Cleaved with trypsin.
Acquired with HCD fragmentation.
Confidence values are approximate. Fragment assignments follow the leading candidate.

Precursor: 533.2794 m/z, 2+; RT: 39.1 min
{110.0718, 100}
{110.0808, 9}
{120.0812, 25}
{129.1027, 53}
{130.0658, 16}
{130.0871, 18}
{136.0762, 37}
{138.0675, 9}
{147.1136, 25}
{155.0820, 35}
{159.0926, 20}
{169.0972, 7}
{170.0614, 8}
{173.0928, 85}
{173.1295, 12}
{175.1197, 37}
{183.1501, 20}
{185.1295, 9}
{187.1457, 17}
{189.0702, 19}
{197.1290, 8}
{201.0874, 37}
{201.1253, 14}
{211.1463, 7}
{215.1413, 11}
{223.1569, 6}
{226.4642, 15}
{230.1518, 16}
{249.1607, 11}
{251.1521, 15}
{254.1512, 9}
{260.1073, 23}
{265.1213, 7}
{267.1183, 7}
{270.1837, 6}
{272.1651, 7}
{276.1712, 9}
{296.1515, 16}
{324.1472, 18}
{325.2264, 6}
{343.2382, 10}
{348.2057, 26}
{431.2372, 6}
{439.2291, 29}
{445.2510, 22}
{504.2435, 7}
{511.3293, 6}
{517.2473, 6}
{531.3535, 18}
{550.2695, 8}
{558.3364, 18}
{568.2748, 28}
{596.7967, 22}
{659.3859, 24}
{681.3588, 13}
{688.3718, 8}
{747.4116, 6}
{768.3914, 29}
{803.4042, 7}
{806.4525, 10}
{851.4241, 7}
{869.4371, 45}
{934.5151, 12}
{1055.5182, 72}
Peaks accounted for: y1+ (175.1197), y4+ (445.2510), y5+ (558.3364), y6+ (659.3859), y7+ (806.4525), y9+ (934.5151), b2+ (189.0702), b3+ (260.1073), imm F (120.0812)
Peptide matches: {"MGAFTLGVNR": "secure"}
Elemental formula: C46H76N14O13S
Mass error: +0.5 ppm
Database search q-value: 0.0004
Observed mass: 1064.544 Da
Residues whose order the peaks leave open: G7-N9